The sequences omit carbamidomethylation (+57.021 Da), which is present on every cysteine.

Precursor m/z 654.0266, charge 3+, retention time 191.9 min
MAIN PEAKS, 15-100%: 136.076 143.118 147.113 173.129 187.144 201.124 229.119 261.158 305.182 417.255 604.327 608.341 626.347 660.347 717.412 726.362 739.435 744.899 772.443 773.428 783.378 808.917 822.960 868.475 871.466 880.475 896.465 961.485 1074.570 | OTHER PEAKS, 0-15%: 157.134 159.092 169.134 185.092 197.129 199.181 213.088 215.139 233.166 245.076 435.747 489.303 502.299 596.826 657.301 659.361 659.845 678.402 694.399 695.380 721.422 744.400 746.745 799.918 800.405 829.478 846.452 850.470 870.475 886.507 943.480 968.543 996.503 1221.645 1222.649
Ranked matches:
* EKAPSIIFIDELDAIGTK: very high
Calculated monoisotopic mass: 1959.0565 Da
Precursor mass error: +0.8 ppm
Share of listed intensity explained: 29%
Bond coverage: 10 of 17
Species: Mus musculus
Peak assignments: 147.11: y1; 201.12: y4-NH3^2; 305.18: y3; 489.30: y5; 604.33: y6; 608.34: b6-H2O; 626.35: b6; 659.36: y12-NH3^2; 717.41: y7; 721.42: b7-H2O; 739.44: b7; 846.45: y8; 886.51: b8; 943.48: y9-H2O; 961.49: y9; 1074.57: y10; 1221.65: y11; 1222.65: y11 13C

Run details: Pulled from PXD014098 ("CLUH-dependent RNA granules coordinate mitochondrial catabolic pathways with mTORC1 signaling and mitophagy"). Taxon: Mus musculus. Experimental condition: material: primary hepatocytes; genotype: liver-specific Cluh knockout. Protease used: trypsin. Fragmentation by HCD; spectra measured on Q Exactive.